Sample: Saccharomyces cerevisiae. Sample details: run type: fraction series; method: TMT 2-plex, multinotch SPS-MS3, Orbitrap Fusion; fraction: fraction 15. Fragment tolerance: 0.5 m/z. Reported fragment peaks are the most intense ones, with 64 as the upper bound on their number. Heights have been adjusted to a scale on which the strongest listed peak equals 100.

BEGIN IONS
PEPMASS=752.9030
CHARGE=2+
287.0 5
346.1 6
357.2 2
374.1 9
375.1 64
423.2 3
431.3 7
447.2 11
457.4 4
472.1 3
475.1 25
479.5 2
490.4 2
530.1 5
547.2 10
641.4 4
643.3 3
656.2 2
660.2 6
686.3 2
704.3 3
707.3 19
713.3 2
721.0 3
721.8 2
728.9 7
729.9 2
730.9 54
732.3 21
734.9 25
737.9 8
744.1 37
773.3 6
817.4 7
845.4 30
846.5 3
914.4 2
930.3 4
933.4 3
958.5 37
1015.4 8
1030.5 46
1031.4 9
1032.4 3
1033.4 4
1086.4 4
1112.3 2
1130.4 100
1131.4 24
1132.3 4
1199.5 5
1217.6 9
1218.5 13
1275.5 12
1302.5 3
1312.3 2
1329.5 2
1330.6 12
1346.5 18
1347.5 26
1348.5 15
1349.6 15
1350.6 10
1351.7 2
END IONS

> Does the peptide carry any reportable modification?
Yep: a TMT 6/10/11-plex tag on the N-terminus and carbamidomethylation on C5.

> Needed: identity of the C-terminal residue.
Arginine, i.e. R.

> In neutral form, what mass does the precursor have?
The m/z less the proton mass (1.00728), all multiplied by 2, is 1503.791 Da.

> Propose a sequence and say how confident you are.
[TMT6plex]-GSTPC[Carbamidomethyl]LIGDSIR
Probability: 99%

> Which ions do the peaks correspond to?
b1 = 287.0, a2 = 346.1, y3-H2O = 357.2, b2 = 374.1, y3 = 375.1, a3 = 447.2, y4-H2O = 472.1, b3 = 475.1, y5-NH3 = 530.1, y5 = 547.2, y6-NH3 = 643.3, y6 = 660.2, a5 = 704.3, b5 = 732.3, parent-H2O++ = 744.1, y7 = 773.3, a6 = 817.4, b6 = 845.4, b6 M+1 = 846.5, y8 = 933.4, b7 = 958.5, b8 = 1015.4, y9 = 1030.5, y9 M+1 = 1031.4, b9 = 1130.4, b9 M+1 = 1131.4, b10-H2O = 1199.5, b10 = 1217.6, y11 = 1218.5, b11 = 1330.6

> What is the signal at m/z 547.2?
Identity of m/z 547.2: y5 - the last 5 residues (GDSIR), charge 1+.

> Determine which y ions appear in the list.
y3, y5, y6, y7, y8, y9 and y11.

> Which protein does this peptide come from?
Uncharacterized protein YLR257W (YLR257W, Q06146), residues 6 to 17.

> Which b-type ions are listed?
b1, b2, b3, b5, b6, b7, b8, b9, b10 and b11.